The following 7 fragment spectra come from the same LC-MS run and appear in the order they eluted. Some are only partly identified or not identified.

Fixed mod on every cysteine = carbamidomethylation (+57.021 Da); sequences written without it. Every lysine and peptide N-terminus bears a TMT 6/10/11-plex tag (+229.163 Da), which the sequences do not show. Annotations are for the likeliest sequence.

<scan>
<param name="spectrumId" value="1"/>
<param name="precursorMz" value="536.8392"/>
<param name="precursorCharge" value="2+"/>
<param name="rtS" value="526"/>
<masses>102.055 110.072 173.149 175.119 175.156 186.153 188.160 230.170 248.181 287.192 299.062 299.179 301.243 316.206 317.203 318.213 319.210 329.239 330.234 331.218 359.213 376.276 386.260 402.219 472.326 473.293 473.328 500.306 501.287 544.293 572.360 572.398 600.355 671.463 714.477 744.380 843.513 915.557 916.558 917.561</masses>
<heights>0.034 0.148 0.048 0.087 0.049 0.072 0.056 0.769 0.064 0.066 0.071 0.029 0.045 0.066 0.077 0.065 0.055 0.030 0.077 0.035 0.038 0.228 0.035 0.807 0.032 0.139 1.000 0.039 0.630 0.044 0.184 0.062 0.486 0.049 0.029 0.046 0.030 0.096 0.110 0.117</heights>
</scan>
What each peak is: none
Likeliest peptide: unassigned

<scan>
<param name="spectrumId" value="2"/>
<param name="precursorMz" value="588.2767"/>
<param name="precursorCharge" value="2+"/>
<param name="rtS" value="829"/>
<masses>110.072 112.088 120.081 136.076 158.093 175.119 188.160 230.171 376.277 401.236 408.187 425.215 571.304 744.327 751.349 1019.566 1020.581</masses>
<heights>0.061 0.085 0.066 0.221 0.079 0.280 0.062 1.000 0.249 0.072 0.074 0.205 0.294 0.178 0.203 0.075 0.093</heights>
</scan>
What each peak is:
ion	m/z
y1 +R	175.119
y3 +SY	425.215
y6 +GFD	744.327
b5	751.349
y1-17	158.093
y3-17	408.187
imm R-17	112.088
imm F	120.081
imm Y	136.076
intact tag	230.171
Likeliest peptide: SDGFDSYR 75%

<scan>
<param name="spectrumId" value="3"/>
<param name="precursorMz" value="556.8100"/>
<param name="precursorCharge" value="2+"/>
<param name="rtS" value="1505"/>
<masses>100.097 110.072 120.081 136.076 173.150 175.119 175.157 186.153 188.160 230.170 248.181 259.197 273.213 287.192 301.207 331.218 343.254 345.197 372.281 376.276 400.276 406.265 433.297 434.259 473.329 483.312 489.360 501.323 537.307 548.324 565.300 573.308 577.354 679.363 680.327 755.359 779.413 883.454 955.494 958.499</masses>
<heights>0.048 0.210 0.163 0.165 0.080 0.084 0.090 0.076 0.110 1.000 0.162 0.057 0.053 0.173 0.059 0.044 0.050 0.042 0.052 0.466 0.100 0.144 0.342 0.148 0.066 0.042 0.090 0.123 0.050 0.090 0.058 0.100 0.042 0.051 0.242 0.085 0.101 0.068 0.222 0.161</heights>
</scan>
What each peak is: none
Likeliest peptide: not identified

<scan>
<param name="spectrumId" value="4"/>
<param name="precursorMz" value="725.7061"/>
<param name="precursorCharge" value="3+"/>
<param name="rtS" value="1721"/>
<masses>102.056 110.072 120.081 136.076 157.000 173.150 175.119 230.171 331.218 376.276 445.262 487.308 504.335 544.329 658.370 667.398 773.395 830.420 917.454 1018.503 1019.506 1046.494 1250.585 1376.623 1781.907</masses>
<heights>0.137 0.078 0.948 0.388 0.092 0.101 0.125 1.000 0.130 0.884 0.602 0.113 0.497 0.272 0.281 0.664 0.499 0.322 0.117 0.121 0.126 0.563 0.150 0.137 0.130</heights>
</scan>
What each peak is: none
Likeliest peptide: unassigned

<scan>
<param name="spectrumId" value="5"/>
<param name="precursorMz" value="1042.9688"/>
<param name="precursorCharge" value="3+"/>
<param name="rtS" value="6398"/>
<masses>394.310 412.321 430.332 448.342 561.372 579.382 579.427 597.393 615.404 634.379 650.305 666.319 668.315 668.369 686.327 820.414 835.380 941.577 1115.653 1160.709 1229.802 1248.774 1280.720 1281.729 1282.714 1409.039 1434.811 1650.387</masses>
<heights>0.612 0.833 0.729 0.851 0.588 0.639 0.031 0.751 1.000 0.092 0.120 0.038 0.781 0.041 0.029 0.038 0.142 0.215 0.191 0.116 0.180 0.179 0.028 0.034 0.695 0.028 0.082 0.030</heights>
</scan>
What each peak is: none
Likeliest peptide: unknown

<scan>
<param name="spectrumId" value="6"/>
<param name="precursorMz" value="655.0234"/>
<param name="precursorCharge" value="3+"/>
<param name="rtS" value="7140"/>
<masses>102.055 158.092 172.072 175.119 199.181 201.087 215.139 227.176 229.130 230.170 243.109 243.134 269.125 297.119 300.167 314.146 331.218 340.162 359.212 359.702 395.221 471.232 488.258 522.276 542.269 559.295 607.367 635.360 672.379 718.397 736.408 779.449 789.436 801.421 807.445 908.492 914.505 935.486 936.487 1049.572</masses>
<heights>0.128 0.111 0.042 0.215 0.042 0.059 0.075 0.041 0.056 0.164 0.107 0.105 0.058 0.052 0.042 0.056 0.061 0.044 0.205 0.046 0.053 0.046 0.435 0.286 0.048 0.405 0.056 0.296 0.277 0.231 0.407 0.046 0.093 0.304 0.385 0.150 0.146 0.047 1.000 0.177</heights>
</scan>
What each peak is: none
Likeliest peptide: none found

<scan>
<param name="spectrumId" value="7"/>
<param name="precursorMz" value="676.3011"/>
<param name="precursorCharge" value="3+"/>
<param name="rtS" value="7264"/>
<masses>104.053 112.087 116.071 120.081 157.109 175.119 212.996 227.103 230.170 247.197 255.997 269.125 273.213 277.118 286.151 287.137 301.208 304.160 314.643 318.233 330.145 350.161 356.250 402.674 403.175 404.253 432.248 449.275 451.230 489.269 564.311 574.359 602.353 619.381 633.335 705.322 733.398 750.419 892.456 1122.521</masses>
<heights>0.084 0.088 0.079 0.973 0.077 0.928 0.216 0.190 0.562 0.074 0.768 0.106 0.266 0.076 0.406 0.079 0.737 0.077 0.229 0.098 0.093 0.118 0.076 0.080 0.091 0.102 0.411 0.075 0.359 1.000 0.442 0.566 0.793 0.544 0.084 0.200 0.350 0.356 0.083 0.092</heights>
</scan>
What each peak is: none
Likeliest peptide: unknown

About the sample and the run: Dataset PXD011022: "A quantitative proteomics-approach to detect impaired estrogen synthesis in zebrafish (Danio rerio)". Sampled organism(s): Danio rerio. The sample: material: testis; time: 21 days exposure. Enzyme: trypsin. Data were collected on Q Exactive.